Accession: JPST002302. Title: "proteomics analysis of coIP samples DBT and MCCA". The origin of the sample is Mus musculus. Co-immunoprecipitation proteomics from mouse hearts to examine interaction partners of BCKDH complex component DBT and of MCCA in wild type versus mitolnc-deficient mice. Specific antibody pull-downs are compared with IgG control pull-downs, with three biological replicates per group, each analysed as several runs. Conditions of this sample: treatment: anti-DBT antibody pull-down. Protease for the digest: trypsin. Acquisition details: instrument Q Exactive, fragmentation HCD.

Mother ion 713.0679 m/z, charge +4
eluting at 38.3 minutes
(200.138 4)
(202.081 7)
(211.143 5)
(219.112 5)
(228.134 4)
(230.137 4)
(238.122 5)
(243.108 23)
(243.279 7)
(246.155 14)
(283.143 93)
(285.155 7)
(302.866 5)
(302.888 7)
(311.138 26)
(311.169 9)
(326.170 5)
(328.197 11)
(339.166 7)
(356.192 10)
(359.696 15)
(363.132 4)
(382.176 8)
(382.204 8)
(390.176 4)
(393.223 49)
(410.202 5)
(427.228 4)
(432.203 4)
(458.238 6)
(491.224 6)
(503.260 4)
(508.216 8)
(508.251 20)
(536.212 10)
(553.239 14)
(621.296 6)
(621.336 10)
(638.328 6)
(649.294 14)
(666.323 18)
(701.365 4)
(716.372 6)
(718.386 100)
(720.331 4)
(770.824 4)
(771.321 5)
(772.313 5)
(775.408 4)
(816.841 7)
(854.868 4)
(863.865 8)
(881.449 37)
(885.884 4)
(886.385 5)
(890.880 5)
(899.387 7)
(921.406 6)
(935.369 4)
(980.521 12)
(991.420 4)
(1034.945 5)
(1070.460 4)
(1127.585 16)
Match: unknown
Measured neutral mass: 2848.242 Da